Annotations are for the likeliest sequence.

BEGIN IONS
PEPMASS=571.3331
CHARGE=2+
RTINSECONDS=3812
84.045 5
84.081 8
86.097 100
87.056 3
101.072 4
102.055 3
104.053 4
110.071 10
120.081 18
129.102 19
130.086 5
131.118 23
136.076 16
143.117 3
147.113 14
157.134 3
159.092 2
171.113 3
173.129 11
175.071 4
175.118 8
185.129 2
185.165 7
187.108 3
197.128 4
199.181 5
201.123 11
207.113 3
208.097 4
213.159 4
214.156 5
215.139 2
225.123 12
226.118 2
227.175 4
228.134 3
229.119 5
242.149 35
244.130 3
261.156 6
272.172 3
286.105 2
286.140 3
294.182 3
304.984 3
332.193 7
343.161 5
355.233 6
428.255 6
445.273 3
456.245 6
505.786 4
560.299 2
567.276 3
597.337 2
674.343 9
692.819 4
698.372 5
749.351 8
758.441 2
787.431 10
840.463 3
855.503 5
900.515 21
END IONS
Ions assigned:
84.045: Imm-Q-NH3
84.081: Imm-K-NH3
86.097: Imm-L/I
87.056: Imm-N
101.072: Imm-Q
129.102: y(1)-H2O
130.086: y(1)-NH3
147.113: y(1)
157.134: internal IA-CO
185.129: internal IA
199.181: internal LL-CO
201.123: internal DI-CO
214.156: a(2)
225.123: b(2)-NH3
227.175: internal LL
228.134: internal LN
229.119: internal DI
242.149: b(2)
244.130: y(2)-NH3
261.156: y(2)
332.193: y(3)
343.161: internal LND
355.233: b(3)
428.255: y(4)-NH3
445.273: y(4)
456.245: internal LLND
505.786: y(9)-H2O^2
560.299: y(5)
674.343: y(6)
787.431: y(7)
900.515: y(8)
Rank 1: IQLLNDIANK
Est. probability: 99%
Formula: C50H88N14O16; Theoretical neutral mass: 1140.6503 Da; Precursor error: +1.2 ppm; Backbone bonds with an ion: 8 of 9; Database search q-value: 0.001; Neutral mass: 1140.652 Da

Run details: Enzyme: trypsin. Instrument: Q Exactive HF-X; fragmentation: HCD.